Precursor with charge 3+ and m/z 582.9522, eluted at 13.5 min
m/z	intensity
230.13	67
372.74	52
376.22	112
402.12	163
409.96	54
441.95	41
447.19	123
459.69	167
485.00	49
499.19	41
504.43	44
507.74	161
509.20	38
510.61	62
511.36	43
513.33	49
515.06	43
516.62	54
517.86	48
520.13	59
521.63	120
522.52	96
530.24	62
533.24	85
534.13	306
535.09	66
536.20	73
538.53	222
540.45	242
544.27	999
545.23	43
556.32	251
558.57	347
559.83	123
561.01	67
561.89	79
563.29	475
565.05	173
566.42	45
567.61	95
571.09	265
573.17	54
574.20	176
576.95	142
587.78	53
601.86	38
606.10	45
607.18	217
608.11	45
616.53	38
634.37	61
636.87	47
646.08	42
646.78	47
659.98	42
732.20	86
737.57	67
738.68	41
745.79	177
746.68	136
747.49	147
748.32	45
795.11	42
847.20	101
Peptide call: (tmt)-RES(ph)FSSHC(cam)AK(tmt)
Match confidence: 60%
Next best: (tmt)-RESFS(ph)SHC(cam)AK(tmt) - 25%; (tmt)-RESFSS(ph)HC(cam)AK(tmt) - 15%
The site of the modification is ambiguous.
Protein's organism: Mus musculus
Assigned peaks (best match):
230.13	67	?
372.74	52	?
376.22	112	y1
402.12	163	?
409.96	54	?
441.95	41	?
447.19	123	y2
459.69	167	y6^2
485.00	49	?
499.19	41	?
504.43	44	?
507.74	161	?
509.20	38	?
510.61	62	?
511.36	43	?
513.33	49	?
515.06	43	?
516.62	54	?
517.86	48	?
520.13	59	?
521.63	120	b7-H3PO4^2
522.52	96	?
530.24	62	?
533.24	85	y7^2
534.13	306	?
535.09	66	?
536.20	73	?
538.53	222	?
540.45	242	?
544.27	999	?
545.23	43	?
556.32	251	?
558.57	347	?
559.83	123	?
561.01	67	?
561.89	79	?
563.29	475	?
565.05	173	?
566.42	45	?
567.61	95	?
571.09	265	b7^2
573.17	54	?
574.20	176	?
576.95	142	precursor-H2O^3
587.78	53	?
601.86	38	b8-H3PO4^2
606.10	45	?
607.18	217	y3
608.11	45	y3 iso1
616.53	38	?
634.37	61	?
636.87	47	?
646.08	42	?
646.78	47	?
659.98	42	?
732.20	86	?
737.57	67	?
738.68	41	?
745.79	177	?
746.68	136	?
747.49	147	?
748.32	45	?
795.11	42	?
847.20	101	?

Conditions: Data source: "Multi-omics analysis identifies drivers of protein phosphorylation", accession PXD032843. Sampled organism(s): Mus musculus. Conditions of this sample: strain: Collaborative Cross strains (mixed in multiplex); material: liver; treatment: fasted 6 hours; extract: Fe-NTA phosphopeptide enrichment; multiplexed samples: male and female mice of 58 Collaborative Cross strains plus pooled reference. The peptides result from digestion with trypsin. Fragmentation by CID. Fragments were measured at unit resolution, so match them within 0.5 m/z.